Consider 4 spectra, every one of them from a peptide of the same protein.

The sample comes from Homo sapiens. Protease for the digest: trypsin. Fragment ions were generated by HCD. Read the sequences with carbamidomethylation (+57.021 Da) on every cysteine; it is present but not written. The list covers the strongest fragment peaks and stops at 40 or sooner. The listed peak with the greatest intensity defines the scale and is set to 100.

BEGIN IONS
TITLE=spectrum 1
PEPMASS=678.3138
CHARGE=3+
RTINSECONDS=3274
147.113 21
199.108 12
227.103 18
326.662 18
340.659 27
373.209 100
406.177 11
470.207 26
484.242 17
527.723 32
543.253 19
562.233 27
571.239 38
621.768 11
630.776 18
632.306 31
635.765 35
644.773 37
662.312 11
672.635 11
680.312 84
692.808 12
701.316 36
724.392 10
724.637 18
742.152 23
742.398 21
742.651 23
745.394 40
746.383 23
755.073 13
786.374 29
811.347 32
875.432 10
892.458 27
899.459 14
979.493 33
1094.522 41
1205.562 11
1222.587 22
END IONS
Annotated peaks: 147.11 is y1, 373.21 is y3, 632.31 is y5, 745.39 is y6, 892.46 is y7, 979.49 is y8, 1094.52 is y9, 1222.59 is y10, 543.25 is b4, 680.31 is b5, 340.66 is b5^2, 811.35 is b6, 406.18 is b6^2, 470.21 is b7^2, 527.72 is b8^2, 571.24 is b9^2, 644.77 is b10^2, 701.32 is b11^2, 484.24 is y4-NH3, 875.43 is y7-NH3, 1205.56 is y10-NH3, 562.23 is b9-H2O^2, 635.77 is b10-H2O^2, 692.81 is b11-NH3^2, 672.64 is prec-NH3^3, 199.11 is PE-CO internal, 227.10 is PE internal
Hits:
1. (carb)-EVRDHMQDSFLMQPEK (99%)

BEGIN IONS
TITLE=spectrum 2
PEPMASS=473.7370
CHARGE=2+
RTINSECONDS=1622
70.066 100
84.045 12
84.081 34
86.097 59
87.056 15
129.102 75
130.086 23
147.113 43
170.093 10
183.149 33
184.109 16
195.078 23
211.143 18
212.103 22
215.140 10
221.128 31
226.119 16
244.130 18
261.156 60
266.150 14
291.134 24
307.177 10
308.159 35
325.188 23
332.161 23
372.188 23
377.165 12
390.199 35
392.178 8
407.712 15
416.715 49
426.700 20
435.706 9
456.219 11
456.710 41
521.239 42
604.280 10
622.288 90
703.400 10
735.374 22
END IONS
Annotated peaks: 147.11 is y1, 261.16 is y2, 390.20 is y3, 521.24 is y4, 622.29 is y5, 735.37 is y6, 416.72 is y7^2, 212.10 is b2, 325.19 is b3, 129.10 is y1-H2O, 130.09 is y1-NH3, 244.13 is y2-NH3, 372.19 is y3-H2O, 604.28 is y5-H2O, 407.71 is y7-H2O^2, 195.08 is b2-NH3, 307.18 is b3-H2O, 308.16 is b3-NH3, 87.06 is a1, 184.11 is a2, 183.15 is PL-CO internal, 211.14 is PL internal, 215.14 is LT internal, 70.07 is immonium P, 84.05 is immonium E-H2O, 84.08 is immonium K-NH3, 86.10 is immonium L/I
Hits:
1. NPLTMENK (99%)

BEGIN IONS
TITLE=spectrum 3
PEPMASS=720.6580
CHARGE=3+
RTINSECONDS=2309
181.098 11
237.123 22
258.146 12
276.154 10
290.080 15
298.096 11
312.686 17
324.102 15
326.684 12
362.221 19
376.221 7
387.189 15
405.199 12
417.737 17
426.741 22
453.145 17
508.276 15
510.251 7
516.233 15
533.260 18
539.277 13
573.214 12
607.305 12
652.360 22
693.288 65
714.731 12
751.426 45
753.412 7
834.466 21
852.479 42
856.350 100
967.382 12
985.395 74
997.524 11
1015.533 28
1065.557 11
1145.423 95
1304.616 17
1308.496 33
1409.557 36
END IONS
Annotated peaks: 276.15 is y2, 405.20 is y3, 533.26 is y4, 693.29 is y5, 856.35 is y6, 985.40 is y7, 1145.42 is y8, 573.21 is y8^2, 1308.50 is y9, 1409.56 is y10, 539.28 is b4, 652.36 is b5, 326.68 is b5^2, 751.43 is b6, 376.22 is b6^2, 852.48 is b7, 426.74 is b7^2, 1015.53 is b8, 508.28 is b8^2, 1304.62 is b10, 258.15 is y2-H2O, 387.19 is y3-H2O, 516.23 is y4-NH3, 967.38 is y7-H2O, 362.22 is b3-NH3, 834.47 is b7-H2O, 417.74 is b7-H2O^2, 997.52 is b8-H2O, 290.08 is CE internal, 298.10 is HC internal, 324.10 is YC internal, 453.15 is YCE internal, 510.25 is HCIV internal
Hits:
1. KLHCIVTYCEYCQEEK (99%)

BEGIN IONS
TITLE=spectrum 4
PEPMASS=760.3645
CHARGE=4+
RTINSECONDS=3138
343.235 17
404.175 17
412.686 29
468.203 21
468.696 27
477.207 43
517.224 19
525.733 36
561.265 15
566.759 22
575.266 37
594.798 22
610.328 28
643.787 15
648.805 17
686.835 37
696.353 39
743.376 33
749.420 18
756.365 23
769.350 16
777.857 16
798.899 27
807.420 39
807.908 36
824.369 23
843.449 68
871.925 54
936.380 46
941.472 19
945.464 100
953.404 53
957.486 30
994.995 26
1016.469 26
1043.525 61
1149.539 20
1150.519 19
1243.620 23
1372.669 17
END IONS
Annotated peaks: 343.24 is y3, 843.45 is y7, 957.49 is y8, 1243.62 is y11, 1372.67 is y12, 686.84 is y12^2, 743.38 is y13^2, 871.93 is y15^2, 945.46 is y16^2, 995.00 is y17^2, 1043.53 is y18^2, 824.37 is b6, 412.69 is b6^2, 953.40 is b7, 477.21 is b7^2, 525.73 is b8^2, 1149.54 is b9, 575.27 is b9^2, 648.81 is b10^2, 798.90 is y14-NH3^2, 404.18 is b6-NH3^2, 936.38 is b7-NH3, 468.20 is b7-H2O^2, 468.70 is b7-NH3^2, 517.22 is b8-NH3^2, 566.76 is b9-NH3^2
Hits:
1. (carb)-RKHEDDEPVFEQIENTANPSRCPVK (99%)

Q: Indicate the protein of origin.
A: Zinc finger MYM-type protein 2 (ZMYM2, Q9UBW7).

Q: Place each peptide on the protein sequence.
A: EVRDHMQDSFLMQPEK (514-529), KLHCIVTYCEYCQEEK (673-688), NPLTMENK (1250-1257), RKHEDDEPVFEQIENTANPSRCPVK (1281-1305).

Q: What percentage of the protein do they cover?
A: 65 of 1377 residues, which is 5%.